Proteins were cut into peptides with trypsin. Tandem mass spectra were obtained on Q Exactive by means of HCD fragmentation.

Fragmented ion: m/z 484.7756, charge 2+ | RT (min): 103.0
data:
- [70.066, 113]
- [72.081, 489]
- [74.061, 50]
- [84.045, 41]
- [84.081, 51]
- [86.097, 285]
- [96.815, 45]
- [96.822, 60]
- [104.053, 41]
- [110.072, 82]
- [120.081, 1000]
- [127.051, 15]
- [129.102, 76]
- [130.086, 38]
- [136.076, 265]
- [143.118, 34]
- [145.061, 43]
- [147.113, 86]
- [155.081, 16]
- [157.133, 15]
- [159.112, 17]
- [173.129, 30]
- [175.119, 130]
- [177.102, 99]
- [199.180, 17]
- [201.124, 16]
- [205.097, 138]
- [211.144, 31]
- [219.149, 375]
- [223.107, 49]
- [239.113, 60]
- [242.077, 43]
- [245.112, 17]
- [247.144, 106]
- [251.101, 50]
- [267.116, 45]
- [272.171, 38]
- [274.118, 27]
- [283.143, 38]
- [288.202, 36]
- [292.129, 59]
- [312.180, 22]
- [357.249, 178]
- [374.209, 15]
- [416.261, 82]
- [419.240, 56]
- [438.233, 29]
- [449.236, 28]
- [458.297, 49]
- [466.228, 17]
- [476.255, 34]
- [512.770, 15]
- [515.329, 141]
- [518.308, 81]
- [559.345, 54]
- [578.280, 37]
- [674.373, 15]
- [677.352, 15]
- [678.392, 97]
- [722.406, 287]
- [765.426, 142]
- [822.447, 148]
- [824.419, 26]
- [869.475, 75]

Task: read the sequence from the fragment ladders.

Since the precursor at m/z 484.7756 has charge 2+, its neutral mass is 967.537 Da.

y ions, from the C-terminus, starting at water plus a proton (19.018):
y1 147.113: +128.095 = K
y3 357.249: +210.136 = maybe L/I + P; order not shown
y4 458.297: +101.048 = T
y5 559.345: +101.048 = T
y6 722.406: +163.061 = Y
y7 869.475: +147.069 = F
Whole peptide (MH+) minus the last y ion: 99.07 = V

b series (read from the N-terminus; start 1.007, a proton):
b2 247.144: +246.137 = maybe F + V; order not shown
b(n) 822.447: +575.303 = a stretch that the mass alone does not identify
Remainder from the last b ion to MH+ minus water: 128.09 = K

Partial sequence: VFYTT[210.136]K.

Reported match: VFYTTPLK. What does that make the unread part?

210.136: PL, 210.137 by calculation
Total: 967.538 Da calculated, 967.537 Da from the precursor.

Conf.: 0.99
Fragment annotation: 120.081: imm F, 72.081: imm V, 219.149: a2, 722.406: y6, 86.097: imm L/I, 136.076: imm Y, 357.249: y3, 822.447: b7, 70.066: imm P, 247.144: b2, 147.113: y1, 129.102: y1-18, 869.475: y7, 559.345: y5, 84.081: imm K-17, 74.061: imm T, 458.297: y4, 130.086: y1-17, 211.144: int PL